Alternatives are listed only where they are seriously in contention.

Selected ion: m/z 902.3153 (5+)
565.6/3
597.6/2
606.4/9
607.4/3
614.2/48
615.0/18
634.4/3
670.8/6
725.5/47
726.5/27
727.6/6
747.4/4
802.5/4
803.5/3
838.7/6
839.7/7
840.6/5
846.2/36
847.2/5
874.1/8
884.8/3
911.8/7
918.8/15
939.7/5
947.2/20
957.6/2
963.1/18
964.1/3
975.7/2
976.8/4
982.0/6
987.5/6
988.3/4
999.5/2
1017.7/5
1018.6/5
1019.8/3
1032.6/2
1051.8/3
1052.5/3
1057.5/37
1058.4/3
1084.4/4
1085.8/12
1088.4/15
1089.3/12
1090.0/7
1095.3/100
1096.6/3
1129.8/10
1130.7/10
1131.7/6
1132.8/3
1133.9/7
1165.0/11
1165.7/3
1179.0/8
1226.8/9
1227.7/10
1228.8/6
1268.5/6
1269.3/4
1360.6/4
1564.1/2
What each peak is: y6+ 725.5; y7+ 838.7; y8+ 975.7; y9+ 1032.6; y10+ 1129.8; y11+ 1226.8; y11++ 614.2; b3+ 606.4; b5+ 802.5; b7+ 1017.7; b8-H2O+ 1096.6; b3+ isotope 607.4; y6+ isotope 726.5; b5+ isotope 803.5
Interpretation: [+304.2071]-ETAPVSQPENK[+304.2071]PESK[+304.2071]PGPVGPELPPGHIPIQVIR - confident
Mods: a TMTpro tag on the N-terminus, a TMTpro tag on K11 and a TMTpro tag on K15; Monoisotopic mass: 4506.5420 Da; Share of listed intensity explained: 27%; Cleavages seen: 9 of 33; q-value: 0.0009; From protein: BAG family molecular chaperone regulator 3 (BAG3, O95817); Location: 310-343; Precursor neutral mass: 4506.540 Da; Residues the ladder does not order: E1-A3, P4-V5, S6-Q7, P8-L23, P29-R34

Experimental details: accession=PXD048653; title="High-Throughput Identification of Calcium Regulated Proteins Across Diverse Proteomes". The sample was obtained from Homo sapiens. The sample: strain: HEK293T; material: cell lysate, soluble fraction after heating; treatment: thermal gradient 42-62 °C (PISA); fraction: 3. The digesting enzyme was trypsin. MS instrument: Orbitrap Eclipse | fragmentation: CID. Low-resolution MS/MS; allow 0.5 m/z on fragment masses.